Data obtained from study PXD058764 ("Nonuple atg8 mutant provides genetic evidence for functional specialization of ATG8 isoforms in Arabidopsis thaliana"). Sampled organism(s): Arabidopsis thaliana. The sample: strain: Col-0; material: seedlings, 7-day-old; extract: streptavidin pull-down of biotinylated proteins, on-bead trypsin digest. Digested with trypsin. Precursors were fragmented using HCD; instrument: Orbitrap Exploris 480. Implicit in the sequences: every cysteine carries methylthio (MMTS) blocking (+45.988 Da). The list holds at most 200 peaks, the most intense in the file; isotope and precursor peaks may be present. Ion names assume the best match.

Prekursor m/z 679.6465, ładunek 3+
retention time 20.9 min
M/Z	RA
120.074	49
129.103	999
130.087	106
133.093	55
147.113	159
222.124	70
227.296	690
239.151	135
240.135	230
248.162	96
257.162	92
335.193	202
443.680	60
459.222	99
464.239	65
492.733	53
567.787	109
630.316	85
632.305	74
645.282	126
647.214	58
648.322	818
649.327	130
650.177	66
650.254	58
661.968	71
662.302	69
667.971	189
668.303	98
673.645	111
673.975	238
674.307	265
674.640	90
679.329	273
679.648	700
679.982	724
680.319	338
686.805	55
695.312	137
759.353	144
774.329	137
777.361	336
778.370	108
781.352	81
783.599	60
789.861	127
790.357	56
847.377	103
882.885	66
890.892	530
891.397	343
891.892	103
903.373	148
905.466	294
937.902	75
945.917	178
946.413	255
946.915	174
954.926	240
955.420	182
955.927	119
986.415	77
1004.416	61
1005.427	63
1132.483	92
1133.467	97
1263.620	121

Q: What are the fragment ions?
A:
147.113 → y1
248.162 → y2
335.193 → y3
464.239 → y4
648.322 → y6
777.361 → y7
905.466 → y8
567.787 → y10++
1263.620 → y11
632.305 → y11++
789.861 → y14++
847.377 → y15++
890.892 → y16++
954.926 → y17++
257.162 → b2
459.222 → b4
645.282 → b6
774.329 → b7
903.373 → b8
1004.416 → b9
1132.483 → b10
695.312 → b12++
945.917 → b17++
129.103 → y1-H2O
130.087 → y1-NH3
630.316 → y6-H2O
759.353 → y7-H2O
781.352 → y14-NH3++
946.413 → y17-NH3++
239.151 → b2-H2O
240.135 → b2-NH3
443.680 → b8-NH3++
986.415 → b9-H2O
686.805 → b12-NH3++
673.645 → precursor-H2O+++
673.975 → precursor-NH3+++
679.648 → precursor+++
649.327 → y6 isotope
674.307 → precursor-NH3+++ isotope
674.640 → precursor-NH3+++ 2nd isotope
679.982 → precursor+++ isotope
680.319 → precursor+++ 2nd isotope
778.370 → y7 isotope
790.357 → y14++ isotope
891.397 → y16++ isotope
891.892 → y16++ 2nd isotope
946.915 → y17-NH3++ isotope
955.420 → y17++ isotope
955.927 → y17++ 2nd isotope
1005.427 → b9 isotope

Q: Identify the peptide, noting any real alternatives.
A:
#1 KQSDGEEETQKEPSESTK - 0.99